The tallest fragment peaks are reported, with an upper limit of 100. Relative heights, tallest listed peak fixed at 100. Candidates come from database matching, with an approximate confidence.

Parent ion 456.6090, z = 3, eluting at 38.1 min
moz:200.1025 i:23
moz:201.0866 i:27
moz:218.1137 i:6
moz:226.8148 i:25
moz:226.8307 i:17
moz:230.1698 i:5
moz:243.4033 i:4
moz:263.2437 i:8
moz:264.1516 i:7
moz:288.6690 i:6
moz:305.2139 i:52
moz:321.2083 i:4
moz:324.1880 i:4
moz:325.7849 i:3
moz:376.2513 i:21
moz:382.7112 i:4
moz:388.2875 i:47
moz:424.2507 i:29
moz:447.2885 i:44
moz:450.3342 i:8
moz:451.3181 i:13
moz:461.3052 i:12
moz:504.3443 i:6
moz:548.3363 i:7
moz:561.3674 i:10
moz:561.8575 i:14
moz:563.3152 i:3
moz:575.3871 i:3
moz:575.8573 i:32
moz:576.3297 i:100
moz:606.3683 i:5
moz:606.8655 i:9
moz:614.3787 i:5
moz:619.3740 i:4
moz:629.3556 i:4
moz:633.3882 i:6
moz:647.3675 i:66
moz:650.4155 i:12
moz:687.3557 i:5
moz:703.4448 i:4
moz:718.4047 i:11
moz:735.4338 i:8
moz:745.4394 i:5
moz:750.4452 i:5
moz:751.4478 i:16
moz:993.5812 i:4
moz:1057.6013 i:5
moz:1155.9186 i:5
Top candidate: (+304.21)-AAEAAK(+304.21)QA 99%
Modifications: a TMTpro tag on the N-terminus and a TMTpro tag on K6; Observed mass: 1366.805 Da; Residues whose order the peaks leave open: Q7-A8
Peaks accounted for: 200.1025 is y2-H2O; 201.0866 is y2-NH3; 218.1137 is y2; 305.2139 is cleaved tag; 376.2513 is b1; 447.2885 is b2; 504.3443 is internal AK(+304.21); 548.3363 is a3; 561.3674 is internal K(+304.21)Q; 575.3871 is internal AAK(+304.21); 575.8573 is b6++; 576.3297 is b3; 619.3740 is a4; 629.3556 is b4-H2O; 633.3882 is y3-NH3; 647.3675 is b4; 650.4155 is y3; 703.4448 is y4-H2O; 718.4047 is b5

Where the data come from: Digestion: trypsin. The spectra were recorded on Orbitrap Fusion Lumos.